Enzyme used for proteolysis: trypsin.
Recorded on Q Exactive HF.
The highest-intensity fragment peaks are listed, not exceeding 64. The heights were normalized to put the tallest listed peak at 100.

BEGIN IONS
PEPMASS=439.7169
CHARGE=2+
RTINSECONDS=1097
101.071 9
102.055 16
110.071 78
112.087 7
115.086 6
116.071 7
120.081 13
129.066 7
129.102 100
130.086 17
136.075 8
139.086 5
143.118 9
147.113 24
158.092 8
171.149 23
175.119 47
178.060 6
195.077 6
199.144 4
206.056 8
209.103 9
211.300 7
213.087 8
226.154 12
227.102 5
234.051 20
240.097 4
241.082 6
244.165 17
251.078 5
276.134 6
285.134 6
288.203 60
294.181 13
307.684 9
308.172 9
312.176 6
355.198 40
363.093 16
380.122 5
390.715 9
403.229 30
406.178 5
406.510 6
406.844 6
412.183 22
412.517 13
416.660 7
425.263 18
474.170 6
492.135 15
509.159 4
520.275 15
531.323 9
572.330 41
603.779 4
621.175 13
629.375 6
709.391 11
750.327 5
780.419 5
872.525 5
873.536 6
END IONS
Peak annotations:
- y(1), 147.11
- y(2), 294.18
- y(4), 520.28
- y(6), 750.33
- y(1)-H2O, 129.10
- y(1)-NH3, 130.09
- b(2)-NH3, 227.10
- Imm-E, 102.06
- Imm-F, 120.08
Leading candidate: KDDPEFK
Confidence: very likely, 90%
PTMs: none | Molecular formula: C39H59N9O14 | Monoisotopic mass: 877.4181 Da | Mass error: +1.3 ppm | Measured neutral mass: 877.419 Da | Residues the ladder does not order: P4-E5
Probably co-isolated: VAHFIHR (2+), giving y(1) 175.12, b(3) 308.17, y(2) 312.18, y(3) 425.26, y(4) 572.33, y(5) 709.39